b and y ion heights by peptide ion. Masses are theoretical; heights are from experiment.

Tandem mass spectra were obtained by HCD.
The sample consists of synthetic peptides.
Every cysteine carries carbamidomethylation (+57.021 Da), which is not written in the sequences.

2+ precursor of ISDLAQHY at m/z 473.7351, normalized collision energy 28
<peaks>
182.081 [100] y1
201.123 [29] b2
316.150 [5] b3
319.140 [27] y2
417.193 [5] y7^2
447.199 [4] y3
518.236 [20] y4
631.320 [13] y5
746.347 [60] y6
765.389 [19] b7
833.379 [85] y7
</peaks>

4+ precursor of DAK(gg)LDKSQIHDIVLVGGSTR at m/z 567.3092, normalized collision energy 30
<peaks>
175.119 [2] y1
210.614 [1] y4^2
239.124 [1] y5^2
276.167 [2] y2
288.659 [7] y6^2
363.199 [5] y3
420.220 [14] y4
429.209 [6] b3
455.897 [4] b11^3
477.242 [100] y5
493.591 [3] b12^3
542.293 [3] b4
576.310 [29] y6
577.320 [7] y11^2
625.828 [4] b10^2
657.320 [1] b5
683.341 [37] b11^2
689.394 [8] y7
739.884 [44] b12^2
785.415 [1] b6
788.462 [2] y8
789.418 [69] b13^2
845.960 [32] b14^2
895.494 [2] b15^2
1113.590 [1] b9
</peaks>

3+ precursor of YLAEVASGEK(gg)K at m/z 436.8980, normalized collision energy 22
<peaks>
147.113 [6] y1
195.129 [3] y2^2
259.650 [6] y3^2
277.155 [83] b2
288.161 [13] y4^2
331.677 [60] y5^2
348.192 [13] b3
367.196 [21] y6^2
389.251 [21] y2
416.730 [29] y7^2
477.234 [29] b4
481.251 [10] y8^2
516.770 [100] y9^2
518.293 [17] y3
573.312 [20] y10^2
575.315 [52] y4
576.303 [48] b5
647.340 [12] b6
662.347 [82] y5
733.384 [40] y6
734.372 [12] b7
832.452 [17] y7
961.495 [2] y8
</peaks>

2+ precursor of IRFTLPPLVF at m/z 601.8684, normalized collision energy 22
<peaks>
166.086 [23] y1
265.155 [46] y2
270.192 [1] b2
364.726 [35] b6^2
413.253 [57] b7^2
469.795 [100] b8^2
475.292 [4] y4
518.309 [1] b4
519.329 [100] b9^2
572.344 [37] y5
631.393 [39] b5
728.445 [3] b6
938.582 [69] b8
1037.651 [13] b9
</peaks>

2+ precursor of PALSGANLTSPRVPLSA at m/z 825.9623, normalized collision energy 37
<peaks>
169.097 [100] b2
177.087 [6] y2
282.181 [17] b3
369.213 [9] b4
387.224 [15] y4
497.272 [5] b6
739.446 [24] y7
927.526 [41] y9
1040.610 [20] y10
1154.653 [22] y11
1165.632 [6] b12
1225.690 [11] y12
1282.711 [23] y13
1369.743 [28] y14
1482.828 [14] y15
1553.865 [7] y16
</peaks>

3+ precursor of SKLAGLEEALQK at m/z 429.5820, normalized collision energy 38
<peaks>
147.113 [48] y1
216.134 [38] b2
230.150 [3] y4^2
275.171 [67] y2
329.218 [19] b3
388.255 [62] y3
400.255 [14] b4
457.277 [100] b5
459.293 [81] y4
570.361 [45] b6
588.335 [59] y5
717.378 [29] y6
828.446 [3] b8
</peaks>

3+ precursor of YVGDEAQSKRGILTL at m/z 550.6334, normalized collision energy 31
<peaks>
132.102 [2] y1
233.150 [5] y2
263.139 [10] b2
543.835 [4] y10^2
608.356 [10] y11^2
665.870 [3] y12^2
694.381 [100] y13^2
709.375 [1] b13^2
743.915 [18] y14^2
887.567 [3] y8
1015.626 [2] y9
</peaks>

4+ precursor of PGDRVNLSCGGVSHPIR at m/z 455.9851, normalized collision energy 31
<peaks>
155.081 [11] b2
175.119 [18] y1
193.132 [7] y3^2
213.608 [3] b4^2
261.661 [12] y4^2
270.108 [4] b3
288.203 [4] y2
305.177 [14] y5^2
320.164 [24] b6^2
328.168 [3] y9^3
354.711 [2] y6^2
376.706 [9] b7^2
383.222 [7] y7^2
385.256 [100] y3
411.733 [20] y8^2
420.222 [4] b8^2
426.210 [2] b4
491.748 [21] y9^2
522.315 [20] y4
525.278 [3] b5
535.264 [10] y10^2
556.286 [2] y15^3
557.259 [9] b11^2
575.293 [32] y16^3
606.793 [3] b12^2
609.347 [36] y5
639.321 [25] b6
650.309 [9] b13^2
708.415 [3] y6
752.405 [13] b7
765.437 [7] y7
822.458 [21] y8
839.437 [8] b8
1113.511 [7] b11
</peaks>

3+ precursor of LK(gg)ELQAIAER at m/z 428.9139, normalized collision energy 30
<peaks>
175.119 [28] y1
243.140 [3] b3^2
244.645 [4] y4^2
299.682 [4] b4^2
304.162 [12] y2
356.229 [9] b2
363.711 [5] b5^2
375.199 [100] y3
399.229 [2] b6^2
485.272 [23] b3
488.283 [53] y4
559.320 [72] y5
598.356 [21] b4
687.378 [5] y6
726.414 [11] b5
797.452 [14] b6
</peaks>

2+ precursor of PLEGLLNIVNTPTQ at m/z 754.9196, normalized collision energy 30
<peaks>
147.076 [46] y1
211.144 [10] b2
248.124 [22] y2
340.187 [12] b3
345.177 [100] y3
397.208 [11] b4
446.225 [19] y4
510.292 [16] b5
560.267 [5] y5
623.376 [13] b6
659.336 [6] y6
737.419 [25] b7
850.503 [23] b8
949.572 [10] b9
1063.615 [7] b10
1164.662 [7] b11
</peaks>

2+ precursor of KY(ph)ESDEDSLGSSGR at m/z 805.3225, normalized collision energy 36
<peaks>
175.119 [12] y1
319.172 [10] y3
372.132 [40] b2
463.226 [64] y5
501.174 [9] b3
576.310 [11] y6
663.342 [100] y7
703.233 [12] b5
778.369 [36] y8
907.412 [68] y9
947.303 [13] b7
1022.439 [29] y10
1109.471 [69] y11
1238.513 [73] y12
1481.543 [30] y13
</peaks>

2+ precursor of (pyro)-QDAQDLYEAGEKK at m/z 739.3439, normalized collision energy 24
<peaks>
147.113 [13] y1
227.066 [1] b2
275.208 [27] y2
298.103 [18] b3
404.250 [3] y3
426.162 [21] b4
461.272 [20] y4
469.253 [6] y8^2
526.767 [8] y9^2
532.309 [32] y5
541.189 [100] b5
590.796 [14] y10^2
626.314 [35] y11^2
654.273 [44] b6
661.352 [37] y6
683.828 [1] y12^2
817.336 [13] b7
824.415 [57] y7
937.499 [27] y8
946.379 [4] b8
1017.416 [2] b9
1052.526 [28] y9
</peaks>